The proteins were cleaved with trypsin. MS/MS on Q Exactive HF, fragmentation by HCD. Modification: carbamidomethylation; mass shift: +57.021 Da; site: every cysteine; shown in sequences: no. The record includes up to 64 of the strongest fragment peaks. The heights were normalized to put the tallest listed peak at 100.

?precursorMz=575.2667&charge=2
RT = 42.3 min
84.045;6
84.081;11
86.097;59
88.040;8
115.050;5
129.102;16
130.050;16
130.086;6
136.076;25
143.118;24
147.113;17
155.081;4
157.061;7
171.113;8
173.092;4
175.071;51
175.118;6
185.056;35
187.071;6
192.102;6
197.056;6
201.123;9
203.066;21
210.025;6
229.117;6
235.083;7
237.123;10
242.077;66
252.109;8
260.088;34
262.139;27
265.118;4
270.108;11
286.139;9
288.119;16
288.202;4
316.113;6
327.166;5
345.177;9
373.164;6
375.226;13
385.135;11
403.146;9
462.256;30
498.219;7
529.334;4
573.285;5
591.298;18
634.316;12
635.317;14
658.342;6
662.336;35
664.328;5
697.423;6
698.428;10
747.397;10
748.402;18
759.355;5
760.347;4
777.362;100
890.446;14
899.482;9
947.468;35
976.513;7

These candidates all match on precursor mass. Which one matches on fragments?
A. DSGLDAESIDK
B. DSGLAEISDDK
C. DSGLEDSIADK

(A)
Per candidate, the matched b and y ions number 11 for A, 7 for B and 7 for C.

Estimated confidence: firm
Assigned peaks: y7 (777.362); b3-18 (242.077); L/I immonium (86.097); a2 (175.071); y6 (662.336); b2-18 (185.056); y9 (947.468); b3 (260.088); y4 (462.256); y2 (262.139); internal GL-28 (143.118); b2 (203.066); y5 (591.298); y1 (147.113); y1-18 (129.102); internal AES (288.119); y8 (890.446); y3 (375.226); internal AES-18 (270.108); K-17 immonium (84.081); internal DAES (403.146); internal SI (201.123); internal GLD (286.139); internal GL (171.113); a1 (88.040); internal DAE (316.113); y1-17 (130.086); internal DA (187.071); internal LD (229.117); E-18 immonium (84.045); y5-18 (573.285); y7-18 (759.355)